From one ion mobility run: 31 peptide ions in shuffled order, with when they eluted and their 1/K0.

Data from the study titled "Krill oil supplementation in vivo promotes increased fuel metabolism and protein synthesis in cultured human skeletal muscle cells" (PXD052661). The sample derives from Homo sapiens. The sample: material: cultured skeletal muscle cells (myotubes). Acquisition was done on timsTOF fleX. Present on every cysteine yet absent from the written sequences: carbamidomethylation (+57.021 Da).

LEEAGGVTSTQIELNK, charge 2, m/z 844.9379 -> 1/K0 0.971, RT 23.3 min
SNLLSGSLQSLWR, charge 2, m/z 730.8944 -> 1/K0 0.913, RT 44.7 min
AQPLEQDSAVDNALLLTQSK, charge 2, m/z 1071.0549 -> 1/K0 1.122, RT 35.8 min
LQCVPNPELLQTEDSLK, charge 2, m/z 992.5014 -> 1/K0 1.059, RT 33.7 min
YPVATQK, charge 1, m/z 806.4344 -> 1/K0 1.187, RT 8.1 min
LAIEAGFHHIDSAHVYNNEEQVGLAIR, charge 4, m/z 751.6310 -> 1/K0 0.920, RT 30.8 min
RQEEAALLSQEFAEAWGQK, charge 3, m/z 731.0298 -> 1/K0 0.911, RT 38.7 min
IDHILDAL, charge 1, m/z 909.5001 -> 1/K0 1.269, RT 33.0 min
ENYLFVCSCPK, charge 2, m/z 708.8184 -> 1/K0 0.922, RT 26.5 min
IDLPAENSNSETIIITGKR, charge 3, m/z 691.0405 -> 1/K0 0.874, RT 28.6 min
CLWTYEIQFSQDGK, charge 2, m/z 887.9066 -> 1/K0 0.984, RT 38.3 min
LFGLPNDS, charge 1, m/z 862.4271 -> 1/K0 1.187, RT 37.0 min
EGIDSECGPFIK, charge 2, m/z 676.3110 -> 1/K0 0.880, RT 24.5 min
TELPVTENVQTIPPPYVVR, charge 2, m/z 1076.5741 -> 1/K0 1.113, RT 38.5 min
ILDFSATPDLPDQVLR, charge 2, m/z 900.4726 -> 1/K0 1.007, RT 46.8 min
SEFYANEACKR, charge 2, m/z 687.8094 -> 1/K0 0.895, RT 9.5 min
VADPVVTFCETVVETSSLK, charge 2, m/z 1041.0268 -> 1/K0 1.093, RT 48.1 min
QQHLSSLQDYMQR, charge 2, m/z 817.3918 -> 1/K0 0.971, RT 20.5 min
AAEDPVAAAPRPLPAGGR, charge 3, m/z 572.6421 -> 1/K0 0.859, RT 19.1 min
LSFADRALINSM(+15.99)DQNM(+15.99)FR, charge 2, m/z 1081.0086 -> 1/K0 1.098, RT 38.1 min
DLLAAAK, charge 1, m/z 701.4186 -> 1/K0 0.926, RT 25.6 min
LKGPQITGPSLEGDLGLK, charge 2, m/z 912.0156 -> 1/K0 1.037, RT 32.0 min
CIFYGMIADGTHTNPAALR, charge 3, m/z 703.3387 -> 1/K0 0.900, RT 34.3 min
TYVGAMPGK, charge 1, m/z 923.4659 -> 1/K0 1.260, RT 13.0 min
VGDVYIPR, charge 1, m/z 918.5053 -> 1/K0 1.266, RT 19.5 min
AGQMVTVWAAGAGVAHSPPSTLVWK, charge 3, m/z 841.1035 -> 1/K0 0.886, RT 40.6 min
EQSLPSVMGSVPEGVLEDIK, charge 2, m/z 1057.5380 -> 1/K0 1.068, RT 49.0 min
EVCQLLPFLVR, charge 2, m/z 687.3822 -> 1/K0 0.873, RT 48.3 min
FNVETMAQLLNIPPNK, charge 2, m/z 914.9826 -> 1/K0 1.012, RT 52.5 min
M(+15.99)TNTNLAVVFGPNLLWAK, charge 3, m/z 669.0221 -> 1/K0 0.875, RT 53.2 min
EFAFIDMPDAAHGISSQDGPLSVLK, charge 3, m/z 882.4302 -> 1/K0 0.875, RT 51.9 min